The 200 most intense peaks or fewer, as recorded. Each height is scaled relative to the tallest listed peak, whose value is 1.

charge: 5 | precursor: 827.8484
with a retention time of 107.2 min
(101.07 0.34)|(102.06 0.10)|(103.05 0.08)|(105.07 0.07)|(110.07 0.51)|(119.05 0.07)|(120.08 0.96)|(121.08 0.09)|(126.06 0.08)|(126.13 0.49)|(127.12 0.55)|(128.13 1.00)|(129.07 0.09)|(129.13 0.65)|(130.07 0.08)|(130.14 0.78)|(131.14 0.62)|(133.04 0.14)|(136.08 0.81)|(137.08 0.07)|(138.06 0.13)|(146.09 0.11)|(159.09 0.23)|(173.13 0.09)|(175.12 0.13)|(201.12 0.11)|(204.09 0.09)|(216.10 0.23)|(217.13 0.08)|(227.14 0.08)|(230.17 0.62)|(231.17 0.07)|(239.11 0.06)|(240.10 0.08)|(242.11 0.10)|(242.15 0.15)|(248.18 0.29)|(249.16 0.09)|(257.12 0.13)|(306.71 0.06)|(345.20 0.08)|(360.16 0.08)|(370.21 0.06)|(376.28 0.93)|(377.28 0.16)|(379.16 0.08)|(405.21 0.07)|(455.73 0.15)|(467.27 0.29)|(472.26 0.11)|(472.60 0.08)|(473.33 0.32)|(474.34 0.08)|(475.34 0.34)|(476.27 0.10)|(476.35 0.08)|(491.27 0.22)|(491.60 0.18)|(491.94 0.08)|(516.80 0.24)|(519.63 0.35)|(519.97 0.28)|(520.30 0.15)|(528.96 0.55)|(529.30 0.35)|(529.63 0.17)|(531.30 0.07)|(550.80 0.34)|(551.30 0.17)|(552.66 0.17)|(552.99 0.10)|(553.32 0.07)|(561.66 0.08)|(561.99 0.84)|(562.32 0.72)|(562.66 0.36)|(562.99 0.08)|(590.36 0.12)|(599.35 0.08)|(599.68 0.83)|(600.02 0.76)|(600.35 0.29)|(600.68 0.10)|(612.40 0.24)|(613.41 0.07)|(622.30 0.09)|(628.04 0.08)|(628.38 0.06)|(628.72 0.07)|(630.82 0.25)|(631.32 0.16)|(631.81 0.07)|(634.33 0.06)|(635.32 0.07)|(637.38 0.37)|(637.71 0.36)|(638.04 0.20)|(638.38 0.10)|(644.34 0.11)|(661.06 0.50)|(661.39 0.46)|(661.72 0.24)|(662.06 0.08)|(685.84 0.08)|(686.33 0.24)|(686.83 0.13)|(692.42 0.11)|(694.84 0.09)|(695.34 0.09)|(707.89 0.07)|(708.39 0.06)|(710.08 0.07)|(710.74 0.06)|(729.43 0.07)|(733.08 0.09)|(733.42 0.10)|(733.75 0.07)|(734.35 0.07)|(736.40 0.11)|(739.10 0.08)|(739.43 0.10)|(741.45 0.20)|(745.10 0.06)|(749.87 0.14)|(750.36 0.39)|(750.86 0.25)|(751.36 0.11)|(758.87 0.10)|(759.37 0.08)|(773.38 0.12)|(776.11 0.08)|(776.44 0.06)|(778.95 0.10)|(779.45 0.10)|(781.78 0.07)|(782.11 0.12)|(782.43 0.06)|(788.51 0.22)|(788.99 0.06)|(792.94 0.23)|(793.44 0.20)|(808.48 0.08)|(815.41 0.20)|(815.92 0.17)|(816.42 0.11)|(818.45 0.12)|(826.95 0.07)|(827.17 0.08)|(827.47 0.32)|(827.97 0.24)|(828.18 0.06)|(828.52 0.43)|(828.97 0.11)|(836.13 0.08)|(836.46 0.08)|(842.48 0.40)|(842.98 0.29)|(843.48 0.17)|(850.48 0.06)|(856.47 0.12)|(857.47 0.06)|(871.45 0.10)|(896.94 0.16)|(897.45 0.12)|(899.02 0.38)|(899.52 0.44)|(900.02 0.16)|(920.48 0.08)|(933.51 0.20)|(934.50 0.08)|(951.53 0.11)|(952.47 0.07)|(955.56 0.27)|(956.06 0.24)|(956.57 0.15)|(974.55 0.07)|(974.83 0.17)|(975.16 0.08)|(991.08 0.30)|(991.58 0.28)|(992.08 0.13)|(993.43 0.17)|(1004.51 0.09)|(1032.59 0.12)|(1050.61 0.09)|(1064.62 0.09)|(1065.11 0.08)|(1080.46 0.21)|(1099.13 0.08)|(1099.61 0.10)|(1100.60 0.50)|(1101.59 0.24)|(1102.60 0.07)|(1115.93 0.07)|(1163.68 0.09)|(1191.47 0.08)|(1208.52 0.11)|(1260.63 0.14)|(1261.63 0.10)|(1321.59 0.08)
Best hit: (tmt)-DLGEEHFK(tmt)GLVLIAFSQYLQQC(cam)PFDEHVK(tmt)
Confidence: confident, 99%
Mods: a TMT 6/10/11-plex tag on the N-terminus, a TMT 6/10/11-plex tag on K8, carbamidomethylation on C22 and a TMT 6/10/11-plex tag on K29 | Elemental formula: C182[13C]12H295N42[15N]3O52S | Backbone bonds with an ion: 24 of 28 | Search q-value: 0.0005 | Order taken from the database: L2-E4, F7-K8, P23-F24
Marked peaks: 101.07 (imm. Q) | 102.06 (imm. E) | 110.07 (imm. H) | 120.08 (imm. F) | 121.08 (imm. F isotope) | 126.13 (tag reporter) | 127.12 (tag reporter) | 128.13 (tag reporter) | 129.13 (tag reporter) | 130.14 (tag reporter) | 131.14 (tag reporter) | 133.04 (imm. C(cam)) | 136.08 (imm. Y) | 137.08 (imm. Y isotope) | 216.10 (int. SQ) | 230.17 (whole tag) | 231.17 (whole tag isotope) | 242.15 (int. LQ) | 257.12 (int. QQ) | 306.71 (y3++) | 345.20 (b1) | 360.16 (int. PFD) | 370.21 (int. LQQ) | 376.28 (y1) | 377.28 (y1 isotope) | 379.16 (int. SQY) | 405.21 (int. QYL) | 455.73 (b6++) | 472.26 (b8+++) | 472.60 (b8+++ isotope) | 475.34 (y2) | 476.35 (y2 isotope) | 491.27 (b9+++) | 528.96 (b10+++) | 529.30 (b10+++ isotope) | 529.63 (b10+++ 2nd isotope) | 550.80 (y7++) | 551.30 (y7++ isotope) | 561.99 (b11+++) | 562.32 (b11+++ isotope) | 562.66 (b11+++ 2nd isotope) | 562.99 (b11+++ 3rd isotope) | 599.68 (b12+++) | 600.02 (b12+++ isotope) | 600.35 (b12+++ 2nd isotope) | 600.68 (b12+++ 3rd isotope) | 612.40 (y3) | 613.41 (y3 isotope) | 622.30 (y8-NH3++) | 630.82 (y8++) | 631.32 (y8++ isotope) | 637.38 (b13+++) | 637.71 (b13+++ isotope) | 638.04 (b13+++ 2nd isotope) | 638.38 (b13+++ 3rd isotope) | 644.34 (b4) | 661.06 (b14+++) | 661.39 (b14+++ isotope) | 661.72 (b14+++ 2nd isotope) | 662.06 (b14+++ 3rd isotope) | 685.84 (y9-H2O++) | 686.33 (y9-NH3++) | 686.83 (y9-NH3++ isotope) | 694.84 (y9++) | 695.34 (y9++ isotope) | 707.89 (b8++) | 708.39 (b8++ isotope) | 710.08 (b15+++) | 736.40 (b9++) | 739.10 (b16+++) | 739.43 (b16+++ isotope) | 741.45 (y4) | 749.87 (y10-H2O++) | 750.36 (y10-NH3++) | 750.86 (y10-NH3++ isotope) | 751.36 (y10-NH3++ 2nd isotope) | 758.87 (y10++) | 759.37 (y10++ isotope) | 773.38 (b5) | 781.78 (b17+++) | 782.11 (b17+++ isotope) | 792.94 (b10++) | 793.44 (b10++ isotope) | 815.41 (y11++) | 815.92 (y11++ isotope) | 816.42 (y11++ 2nd isotope) | 836.13 (b18+++) | 836.46 (b18+++ isotope) | 842.48 (b11++) | 842.98 (b11++ isotope) | 843.48 (b11++ 2nd isotope) | 856.47 (y5) | 857.47 (y5 isotope) | 896.94 (y12++) | 897.45 (y12++ isotope) | 899.02 (b12++) | 899.52 (b12++ isotope) | 900.02 (b12++ 2nd isotope) | 952.47 (y13-NH3++) | 955.56 (b13++) | 956.06 (b13++ isotope) | 956.57 (b13++ 2nd isotope) | 991.08 (b14++) | 991.58 (b14++ isotope) | 992.08 (b14++ 2nd isotope) | 1064.62 (b15++) | 1065.11 (b15++ isotope) | 1099.13 (b16-H2O++) | 1099.61 (b16-NH3++) | 1100.60 (y7) | 1101.59 (y7 isotope) | 1102.60 (y7 2nd isotope) | 1260.63 (y8) | 1261.63 (y8 isotope)

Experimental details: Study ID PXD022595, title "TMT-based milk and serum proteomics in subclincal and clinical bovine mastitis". Organism: Bos taurus. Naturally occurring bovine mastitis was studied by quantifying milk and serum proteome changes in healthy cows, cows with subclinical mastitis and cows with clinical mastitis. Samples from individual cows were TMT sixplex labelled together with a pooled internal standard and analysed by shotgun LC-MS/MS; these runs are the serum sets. BCA protein assay; 35 µg protein reduced (DTT), alkylated (IAA), acetone-precipitated, trypsin-digested; TMT sixplex labelling with pooled internal standard; DDA LC-MS/MS on Q Exactive. Digestion protease: trypsin. Instrument for these spectra: Q Exactive.